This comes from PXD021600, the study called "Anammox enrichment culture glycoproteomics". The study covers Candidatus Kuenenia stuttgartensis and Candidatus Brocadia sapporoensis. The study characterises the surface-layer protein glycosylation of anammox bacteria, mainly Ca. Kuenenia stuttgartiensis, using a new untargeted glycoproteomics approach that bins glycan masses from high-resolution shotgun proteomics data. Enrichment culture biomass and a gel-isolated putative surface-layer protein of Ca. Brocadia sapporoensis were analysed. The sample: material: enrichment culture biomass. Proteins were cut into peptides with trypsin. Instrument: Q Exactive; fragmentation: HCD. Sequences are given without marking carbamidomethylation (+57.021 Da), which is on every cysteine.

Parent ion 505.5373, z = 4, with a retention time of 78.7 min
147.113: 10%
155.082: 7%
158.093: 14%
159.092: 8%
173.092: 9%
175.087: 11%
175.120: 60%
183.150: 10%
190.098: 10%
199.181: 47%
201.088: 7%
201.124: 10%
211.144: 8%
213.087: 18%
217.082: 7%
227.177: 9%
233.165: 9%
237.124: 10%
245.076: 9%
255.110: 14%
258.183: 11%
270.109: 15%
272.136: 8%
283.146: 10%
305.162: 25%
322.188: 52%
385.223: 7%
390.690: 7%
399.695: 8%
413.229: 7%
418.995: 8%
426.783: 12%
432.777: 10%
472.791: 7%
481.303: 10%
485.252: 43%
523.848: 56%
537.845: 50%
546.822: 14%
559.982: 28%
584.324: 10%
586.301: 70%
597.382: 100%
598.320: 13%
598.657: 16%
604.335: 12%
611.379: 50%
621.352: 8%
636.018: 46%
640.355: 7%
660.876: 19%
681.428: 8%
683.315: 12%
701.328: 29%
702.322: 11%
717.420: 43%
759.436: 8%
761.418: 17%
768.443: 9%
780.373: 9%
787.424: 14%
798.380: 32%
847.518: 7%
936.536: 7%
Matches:
1) LIDRPIRPLFPDTYFR (secure)
PTMs: none
Mass error: +4.9 ppm
Matched intensity: 63%
Order taken from the database: P5-R7
Labelled peaks: 175.120 (y1); 322.188 (y2); 485.252 (y3); 586.301 (y4); 701.328 (y5); 798.380 (y6); 399.695 (y6²⁺); 761.418 (y12²⁺); 559.982 (y13³⁺); 598.320 (y14³⁺); 636.018 (y15³⁺); 227.177 (b2); 432.777 (b7²⁺); 481.303 (b8²⁺); 537.845 (b9²⁺); 611.379 (b10²⁺); 717.420 (b12²⁺); 158.093 (y1-NH3); 305.162 (y2-NH3); 683.315 (y5-H2O); 780.373 (y6-H2O); 390.690 (y6-H2O²⁺); 847.518 (b7-NH3); 472.791 (b8-NH3²⁺); 759.436 (b13-NH3²⁺); 199.181 (a2); 183.150 (int PI-CO); 211.144 (int PI); 213.087 (int PD); 217.082 (int DT); 272.136 (int DR); 385.223 (int IDR); 598.657 (y14³⁺ M+1)